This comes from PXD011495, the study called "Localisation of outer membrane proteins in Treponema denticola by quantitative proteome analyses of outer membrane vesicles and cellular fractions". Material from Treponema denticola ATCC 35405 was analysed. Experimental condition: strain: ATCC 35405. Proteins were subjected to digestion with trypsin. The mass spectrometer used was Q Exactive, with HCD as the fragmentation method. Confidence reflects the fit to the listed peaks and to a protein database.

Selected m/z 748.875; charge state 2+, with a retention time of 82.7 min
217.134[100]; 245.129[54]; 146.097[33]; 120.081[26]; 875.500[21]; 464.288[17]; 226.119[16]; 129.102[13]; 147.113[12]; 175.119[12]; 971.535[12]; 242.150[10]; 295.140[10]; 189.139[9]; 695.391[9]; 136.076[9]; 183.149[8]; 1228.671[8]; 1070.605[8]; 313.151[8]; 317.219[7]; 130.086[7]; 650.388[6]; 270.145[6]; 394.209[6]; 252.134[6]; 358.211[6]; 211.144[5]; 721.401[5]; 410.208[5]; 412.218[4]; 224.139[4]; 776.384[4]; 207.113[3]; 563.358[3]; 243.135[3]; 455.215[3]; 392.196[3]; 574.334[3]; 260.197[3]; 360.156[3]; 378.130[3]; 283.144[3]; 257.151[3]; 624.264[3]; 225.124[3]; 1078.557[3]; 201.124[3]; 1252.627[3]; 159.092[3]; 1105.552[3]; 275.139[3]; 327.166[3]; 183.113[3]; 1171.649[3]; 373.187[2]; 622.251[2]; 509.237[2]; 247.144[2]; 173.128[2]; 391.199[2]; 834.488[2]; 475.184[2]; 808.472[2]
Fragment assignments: 217.134 is a2; 245.129 is b2; 146.097 is a1; 120.081 is F immonium; 875.500 is y8; 464.288 is y4; 226.119 is internal-PQ; 129.102 is y1-18; 147.113 is y1; 295.140 is internal-PQS-18; 313.151 is internal-PQS; 317.219 is y3; 130.086 is y1-17; 650.388 is y6; 412.218 is internal-PQSV; 563.358 is y5; 392.196 is b3; 260.197 is y2; 378.130 is internal-FDD; 1252.627 is y11; 1105.552 is y10; 622.251 is b5; 247.144 is internal-VF; 391.199 is internal-SVFG; 475.184 is internal-FDDP
Candidates:
1) (+26)-FAFDDPQSVFGIK: 0.85
Mods: an acetaldehyde adduct on the N-terminus | Calculated monoisotopic mass: 1495.7347 Da | Explained intensity: 66% | Backbone bonds with an ion: 9 of 12 | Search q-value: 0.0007 | Stretches of unproven order: F1-A2, P6-Q7